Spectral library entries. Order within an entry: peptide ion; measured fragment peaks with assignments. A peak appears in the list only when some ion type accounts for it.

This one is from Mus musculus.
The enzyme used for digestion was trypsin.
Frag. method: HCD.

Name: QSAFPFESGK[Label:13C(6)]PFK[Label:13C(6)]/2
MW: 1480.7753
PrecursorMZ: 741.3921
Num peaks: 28
101.071 39 a1
120.081 100 imm. F
135.123 21 y1-18
153.133 14 y1
188.103 10 a2
198.087 20 b2-18
199.071 7 b2-17
216.098 44 b2
217.134 25 internal FP-28
245.128 20 internal FP
269.124 26 b3-18
270.108 6 b3-17
287.135 43 b3
374.170 19 internal PFE
397.254 33 y3
416.193 20 b4-18
461.203 7 internal PFES
524.797 23 y9^2
588.391 6 y5
652.340 40 internal PFESGK[Label:13C(6)]
675.423 18 y6
732.390 17 precursor-18^2
804.465 13 y7
951.534 14 y8
1030.575 7 y9-18
1048.587 82 y9
1195.654 13 y10
1266.687 7 y11
Confidence: secure, 99%